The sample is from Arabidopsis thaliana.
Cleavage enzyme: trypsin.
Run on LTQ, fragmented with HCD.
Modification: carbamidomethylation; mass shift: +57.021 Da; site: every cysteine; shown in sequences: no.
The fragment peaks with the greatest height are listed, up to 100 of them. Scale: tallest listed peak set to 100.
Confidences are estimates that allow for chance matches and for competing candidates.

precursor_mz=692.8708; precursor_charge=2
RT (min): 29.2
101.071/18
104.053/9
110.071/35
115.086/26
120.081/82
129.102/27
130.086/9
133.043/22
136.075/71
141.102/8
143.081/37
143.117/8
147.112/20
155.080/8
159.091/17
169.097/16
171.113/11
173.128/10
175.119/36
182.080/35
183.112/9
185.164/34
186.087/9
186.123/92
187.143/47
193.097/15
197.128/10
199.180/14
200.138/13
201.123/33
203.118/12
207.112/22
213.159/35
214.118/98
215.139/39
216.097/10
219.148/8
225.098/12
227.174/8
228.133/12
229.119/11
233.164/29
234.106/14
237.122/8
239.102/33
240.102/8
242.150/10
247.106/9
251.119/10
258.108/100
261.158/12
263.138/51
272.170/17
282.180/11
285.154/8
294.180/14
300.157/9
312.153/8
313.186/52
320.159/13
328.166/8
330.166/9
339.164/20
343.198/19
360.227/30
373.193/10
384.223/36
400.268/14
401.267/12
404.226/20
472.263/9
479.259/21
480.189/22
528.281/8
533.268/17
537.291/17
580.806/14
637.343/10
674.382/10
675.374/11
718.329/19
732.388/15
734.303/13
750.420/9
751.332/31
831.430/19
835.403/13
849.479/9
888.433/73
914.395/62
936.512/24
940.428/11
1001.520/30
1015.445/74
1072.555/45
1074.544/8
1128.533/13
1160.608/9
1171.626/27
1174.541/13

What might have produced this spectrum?
NVVAIGINCTAPR
Certainty: near certain
Alternative assignments: none

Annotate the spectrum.
Imm-C(cam) 133.043 | y1+ 175.119 | a2+ 186.123 | b2+ 214.118 | int AIG 242.150 | y2+ 272.170 | int GIN 285.154 | b3+ 313.186 | b4+ 384.223 | y6+ 718.329 | y8+ 888.433 | y9+ 1001.520 | y10+ 1072.555 | y11+ 1171.626

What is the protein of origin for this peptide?
Homocysteine S-methyltransferase 3 (HMT3, Q8LAX0), residues 243 to 255; number of other genes with the same peptide: 2.

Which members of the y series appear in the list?
y1, y2, y6, y8, y9, y10 and y11.

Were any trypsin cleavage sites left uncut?
No site was missed.

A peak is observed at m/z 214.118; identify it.
The ion b2+ accounts for m/z 214.118: the first 2 residues (NV), charge 1+.